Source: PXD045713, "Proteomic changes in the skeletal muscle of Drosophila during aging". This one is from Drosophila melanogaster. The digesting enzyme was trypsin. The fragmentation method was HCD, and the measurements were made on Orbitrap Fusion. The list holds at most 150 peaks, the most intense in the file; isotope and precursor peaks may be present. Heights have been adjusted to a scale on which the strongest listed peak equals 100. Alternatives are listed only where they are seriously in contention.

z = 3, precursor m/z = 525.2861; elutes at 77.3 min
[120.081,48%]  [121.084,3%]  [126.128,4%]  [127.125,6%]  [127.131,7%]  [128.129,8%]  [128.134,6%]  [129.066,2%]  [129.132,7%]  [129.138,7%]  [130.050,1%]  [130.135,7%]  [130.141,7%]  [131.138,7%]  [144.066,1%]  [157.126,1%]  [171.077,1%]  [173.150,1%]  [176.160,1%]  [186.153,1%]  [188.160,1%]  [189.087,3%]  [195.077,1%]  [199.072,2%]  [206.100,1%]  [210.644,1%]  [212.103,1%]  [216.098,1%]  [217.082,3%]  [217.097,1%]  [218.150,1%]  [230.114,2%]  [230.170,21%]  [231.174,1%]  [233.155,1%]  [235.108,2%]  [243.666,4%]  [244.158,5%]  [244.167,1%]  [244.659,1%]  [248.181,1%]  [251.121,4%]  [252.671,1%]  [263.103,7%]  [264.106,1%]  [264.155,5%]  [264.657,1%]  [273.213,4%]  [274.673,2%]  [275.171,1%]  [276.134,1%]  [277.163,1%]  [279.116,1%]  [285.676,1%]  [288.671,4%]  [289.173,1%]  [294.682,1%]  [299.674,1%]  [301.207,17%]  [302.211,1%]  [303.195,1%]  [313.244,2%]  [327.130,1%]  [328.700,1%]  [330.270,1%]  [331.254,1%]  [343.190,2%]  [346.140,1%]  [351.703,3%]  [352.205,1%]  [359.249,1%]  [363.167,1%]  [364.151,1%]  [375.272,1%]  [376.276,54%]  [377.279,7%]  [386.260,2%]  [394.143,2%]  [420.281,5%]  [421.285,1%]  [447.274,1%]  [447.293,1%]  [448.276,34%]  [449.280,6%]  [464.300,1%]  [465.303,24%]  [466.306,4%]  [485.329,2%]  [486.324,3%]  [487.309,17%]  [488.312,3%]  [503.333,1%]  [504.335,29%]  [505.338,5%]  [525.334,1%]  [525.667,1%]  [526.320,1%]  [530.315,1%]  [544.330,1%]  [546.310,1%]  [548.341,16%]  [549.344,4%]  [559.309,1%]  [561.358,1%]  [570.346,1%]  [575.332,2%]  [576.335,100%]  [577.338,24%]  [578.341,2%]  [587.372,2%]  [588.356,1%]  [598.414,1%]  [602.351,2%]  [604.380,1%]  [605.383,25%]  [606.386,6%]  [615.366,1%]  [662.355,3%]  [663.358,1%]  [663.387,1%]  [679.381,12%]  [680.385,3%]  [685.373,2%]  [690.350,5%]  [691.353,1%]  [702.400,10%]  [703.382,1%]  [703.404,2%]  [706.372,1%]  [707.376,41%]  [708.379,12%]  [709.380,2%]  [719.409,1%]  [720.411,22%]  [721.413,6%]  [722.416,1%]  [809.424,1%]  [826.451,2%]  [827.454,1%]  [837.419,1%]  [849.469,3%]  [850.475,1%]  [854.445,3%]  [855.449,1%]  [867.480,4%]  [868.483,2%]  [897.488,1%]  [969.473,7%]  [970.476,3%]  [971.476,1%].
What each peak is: 376.276 = y1 +K[TMT6plex], 504.335 = y2 +Q, 252.671 = y2(2+), 605.383 = y3 +T, 303.195 = y3(2+), 720.411 = y4 +D, 867.480 = y5 +F, 301.207 = b1 +[TMT6plex]-A, 448.276 = b2 +F, 576.335 = b3 +Q, 707.376 = b4 +M, 854.445 = b5 +F, 969.473 = b6 +D, 359.249 = y1-17, 486.324 = y2-18, 487.309 = y2-17, 244.158 = y2-17(2+), 587.372 = y3-18, 588.356 = y3-17, 294.682 = y3-17(2+), 702.400 = y4-18, 703.382 = y4-17, 351.703 = y4-18(2+), 849.469 = y5-18, 559.309 = b3-17, 690.350 = b4-17, 837.419 = b5-17, 273.213 = a1, 420.281 = a2, 548.341 = a3, 679.381 = a4, 826.451 = a5, 189.087 = internal DT-28, 199.072 = internal DT-18, 212.103 = internal TQ-18, 217.082 = internal DT, 230.114 = internal TQ, 235.108 = internal FD-28, 251.121 = internal MF-28, 263.103 = internal FD, 276.134 = internal FQ, 279.116 = internal MF, 346.140 = internal FDT-18, 364.151 = internal FDT, 394.143 = internal MFD, 120.081 = immonium F, 230.170 = intact tag, 126.128 = tag reporter, 127.125 = tag reporter, 127.131 = tag reporter, 128.129 = tag reporter, 128.134 = tag reporter, 129.132 = tag reporter, 129.138 = tag reporter, 130.135 = tag reporter, 130.141 = tag reporter, 131.138 = tag reporter, 121.084 = immonium F M+1, 231.174 = intact tag M+1, 244.659 = y2-17(2+) M+1, 264.106 = internal FD M+1, 302.211 = b1 M+1, 352.205 = y4-18(2+) M+1, 377.279 = y1 M+1, 421.285 = a2 M+1, 449.280 = b2 M+1, 488.312 = y2-17 M+1, 505.338 = y2 M+1, 549.344 = a3 M+1, 577.338 = b3 M+1, 578.341 = b3 M+2, 606.386 = y3 M+1, 680.385 = a4 M+1, 691.353 = b4-17 M+1, 703.404 = y4-18 M+1, 708.379 = b4 M+1, 709.380 = b4 M+2, 721.413 = y4 M+1, 722.416 = y4 M+2, 827.454 = a5 M+1, 850.475 = y5-18 M+1, 855.449 = b5 M+1, 868.483 = y5 M+1, 970.476 = b6 M+1, 971.476 = b6 M+2
Top hit: [TMT6plex]-AFQMFDTQK[TMT6plex]
Confidence: 0.99
Modified residues: a TMT 6/10/11-plex tag on the N-terminus and a TMT 6/10/11-plex tag on K9
Elemental formula: C66[13C]8H114N14[15N]2O19S
Calculated mass: 1572.8376 Da
Precursor error: -0.7 ppm
Explained intensity: 87%
Cleavages seen: 8 of 8
From protein: GEO07854p1 (TpnC25D, Q9VMT2)
Residues: 13-21